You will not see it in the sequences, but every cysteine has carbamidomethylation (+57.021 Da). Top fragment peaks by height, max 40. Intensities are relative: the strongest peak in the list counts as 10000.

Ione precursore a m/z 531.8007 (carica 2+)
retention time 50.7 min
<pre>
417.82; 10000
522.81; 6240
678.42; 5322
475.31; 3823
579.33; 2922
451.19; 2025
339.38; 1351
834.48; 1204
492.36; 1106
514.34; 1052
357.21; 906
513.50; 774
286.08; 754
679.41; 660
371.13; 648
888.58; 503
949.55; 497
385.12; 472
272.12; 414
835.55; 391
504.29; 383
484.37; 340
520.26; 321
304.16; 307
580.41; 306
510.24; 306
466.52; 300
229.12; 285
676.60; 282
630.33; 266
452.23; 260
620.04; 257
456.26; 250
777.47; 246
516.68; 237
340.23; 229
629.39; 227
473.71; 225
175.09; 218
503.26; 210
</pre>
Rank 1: IDGVVKFER, probability 99%
Modifications: none; Chemical formula: C48H79N13O14; Theoretical neutral mass: 1061.5869 Da; Precursor mass error: -0.1 ppm; Share of listed intensity explained: 80%; Bond coverage: 8 of 8; Protein: Large ribosomal subunit protein bL27 (rpmA, A6QHI7); Location: 71-79; Observed mass: 1061.587 Da
Annotation:
| m/z | ion |
|---|---|
| 175.09 | y1 |
| 229.12 | b2 |
| 304.16 | y2 |
| 357.21 | a4 |
| 385.12 | b4 |
| 417.82 | y7(2+) |
| 451.19 | y3 |
| 452.23 | y3 13C |
| 456.26 | a5 |
| 475.31 | y8(2+) |
| 484.37 | b5 |
| 522.81 | prec-H2O(2+) |
| 579.33 | y4 |
| 580.41 | y4 13C |
| 678.42 | y5 |
| 679.41 | y5 13C |
| 777.47 | y6 |
| 834.48 | y7 |
| 835.55 | y7 13C |
| 888.58 | b8 |
| 949.55 | y8 |

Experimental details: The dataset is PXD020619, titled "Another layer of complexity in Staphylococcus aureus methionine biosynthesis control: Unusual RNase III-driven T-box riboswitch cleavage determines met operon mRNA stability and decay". This sample is of Staphylococcus aureus subsp. aureus str. Newman origin. Digestion of the proteins employed trypsin. Fragmentation used: CID. Expect fragment mass errors of up to 0.5 m/z.